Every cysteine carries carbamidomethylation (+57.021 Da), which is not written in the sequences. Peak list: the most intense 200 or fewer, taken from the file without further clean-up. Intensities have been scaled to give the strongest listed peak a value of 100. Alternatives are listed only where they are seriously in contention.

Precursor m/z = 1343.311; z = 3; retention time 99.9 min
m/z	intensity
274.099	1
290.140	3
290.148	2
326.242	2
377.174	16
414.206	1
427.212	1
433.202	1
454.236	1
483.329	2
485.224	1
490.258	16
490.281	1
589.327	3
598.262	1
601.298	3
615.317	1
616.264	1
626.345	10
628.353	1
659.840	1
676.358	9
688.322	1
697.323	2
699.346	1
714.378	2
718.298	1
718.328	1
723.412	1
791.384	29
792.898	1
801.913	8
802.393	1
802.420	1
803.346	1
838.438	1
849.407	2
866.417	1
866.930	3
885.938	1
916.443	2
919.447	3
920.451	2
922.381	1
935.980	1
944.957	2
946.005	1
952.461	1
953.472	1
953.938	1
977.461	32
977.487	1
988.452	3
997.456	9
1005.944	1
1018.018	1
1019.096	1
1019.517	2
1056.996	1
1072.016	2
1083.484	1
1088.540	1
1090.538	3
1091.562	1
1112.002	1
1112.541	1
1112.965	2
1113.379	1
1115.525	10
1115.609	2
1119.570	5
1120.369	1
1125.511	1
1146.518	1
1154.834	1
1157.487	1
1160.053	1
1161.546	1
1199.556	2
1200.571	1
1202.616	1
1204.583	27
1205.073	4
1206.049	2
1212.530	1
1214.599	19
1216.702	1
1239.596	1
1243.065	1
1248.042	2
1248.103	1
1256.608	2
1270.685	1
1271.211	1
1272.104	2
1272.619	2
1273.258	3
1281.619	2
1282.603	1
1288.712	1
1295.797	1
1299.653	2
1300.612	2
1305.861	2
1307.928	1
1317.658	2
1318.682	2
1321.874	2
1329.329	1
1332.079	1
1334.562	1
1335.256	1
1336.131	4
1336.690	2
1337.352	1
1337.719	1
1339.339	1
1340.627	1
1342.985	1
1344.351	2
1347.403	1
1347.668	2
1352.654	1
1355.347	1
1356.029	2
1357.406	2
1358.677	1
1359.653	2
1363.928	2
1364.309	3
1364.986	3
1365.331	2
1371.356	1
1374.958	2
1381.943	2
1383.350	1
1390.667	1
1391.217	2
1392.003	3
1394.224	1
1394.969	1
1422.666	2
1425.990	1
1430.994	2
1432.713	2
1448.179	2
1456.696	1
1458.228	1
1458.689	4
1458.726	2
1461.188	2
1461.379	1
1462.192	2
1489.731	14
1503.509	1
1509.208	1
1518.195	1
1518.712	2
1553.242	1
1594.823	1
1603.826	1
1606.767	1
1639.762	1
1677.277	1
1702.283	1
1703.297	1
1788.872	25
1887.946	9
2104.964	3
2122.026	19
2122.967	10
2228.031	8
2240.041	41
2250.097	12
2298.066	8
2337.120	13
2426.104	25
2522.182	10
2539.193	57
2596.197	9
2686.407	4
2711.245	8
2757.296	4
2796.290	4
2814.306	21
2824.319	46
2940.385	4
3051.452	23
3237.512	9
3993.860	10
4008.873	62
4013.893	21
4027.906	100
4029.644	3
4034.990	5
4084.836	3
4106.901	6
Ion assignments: 290.148 y(2), 377.174 y(3), 490.258 y(4), 589.327 y(5), 676.358 y(6), 791.384 y(7), 977.461 y(8), 1090.538 y(9), 1204.583 y(10), 1317.658 y(11), 1432.713 y(12), 1489.731 y(13), 801.913 y(14)^2, 866.417 y(15)^2, 1788.872 y(16), 1887.946 y(17), 1018.018 y(18)^2, 2122.026 y(19), 2250.097 y(20), 2337.120 y(21), 2757.296 y(25), 2814.306 y(26), 326.242 b(3), 626.345 b(6), 723.412 b(7), 838.438 b(8), 952.461 b(9), 1115.525 b(10), 1214.599 b(11), 1358.677 b(13), 2240.041 b(21), 2426.104 b(23), 2539.193 b(24), 2596.197 b(25), 2711.245 b(26), 2824.319 b(27), 3051.452 b(29), 3237.512 b(30), 1299.653 y(11)-H2O, 792.898 y(14)-H2O^2, 885.938 y(16)-H2O^2, 1160.053 y(21)-H2O^2, 2796.290 y(26)-H2O, 1448.179 y(27)-H2O^2, 1340.627 b(13)-H2O, 2122.967 b(20)-H2O, 2522.182 b(24)-NH3, 4027.906 prec, 802.420 y(14)^2 iso1, 953.472 b(9) iso1
Putative IDs:
#1 VIIGQDPDNYVGSFDASQSFVGEIGDINLWDSVLSDR, almost certain, 99%
Modifications: none; Calculated monoisotopic mass: 4026.9123 Da; Intensity explained: 65%; Bonds covered: 29 of 36; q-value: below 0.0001; Protein match: Pentraxin family member (LOC116063851, A0A8D0CUH9); Precursor neutral mass: 4026.911 Da; Residues whose order the peaks leave open: V1-I3, G4-D6, F14-A16, D36-R37

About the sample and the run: Cleaved with trypsin. The peptides were measured on timsTOF Pro.